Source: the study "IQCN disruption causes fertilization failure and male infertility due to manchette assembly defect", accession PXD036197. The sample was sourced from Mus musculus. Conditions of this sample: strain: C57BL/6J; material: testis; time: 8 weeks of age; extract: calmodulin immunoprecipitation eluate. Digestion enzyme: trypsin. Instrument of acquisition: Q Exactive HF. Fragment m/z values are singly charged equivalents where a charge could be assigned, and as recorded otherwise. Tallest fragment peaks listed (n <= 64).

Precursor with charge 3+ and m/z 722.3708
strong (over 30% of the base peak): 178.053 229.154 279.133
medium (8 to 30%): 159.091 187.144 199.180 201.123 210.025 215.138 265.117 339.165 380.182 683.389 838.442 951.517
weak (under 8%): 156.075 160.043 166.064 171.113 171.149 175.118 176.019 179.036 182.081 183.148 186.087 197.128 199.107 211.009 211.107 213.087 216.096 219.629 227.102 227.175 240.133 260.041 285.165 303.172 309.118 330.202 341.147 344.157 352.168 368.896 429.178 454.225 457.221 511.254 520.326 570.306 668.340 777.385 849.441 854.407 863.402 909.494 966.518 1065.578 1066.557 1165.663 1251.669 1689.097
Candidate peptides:
* LLVGHYPEGVNAQTNNGATPL: 90%
Elemental formula: C95H149N27O31; Share of listed intensity explained: 27%; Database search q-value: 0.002; Protein match: Espin (Espn, Q9ET47); Species: Mus musculus; Measured neutral mass: 2164.091 Da; Residues whose order the peaks leave open: V3-H5, P7-E8, N11-A18, P20-L21
Peak identities:
199.180,a2
227.175,b2
229.154,y2
330.202,y3
344.157,internal-QTN
457.221,internal-VGHY
520.326,b5
668.340,y7-H2O
683.389,b6
909.494,b8
966.518,b9
1065.578,b10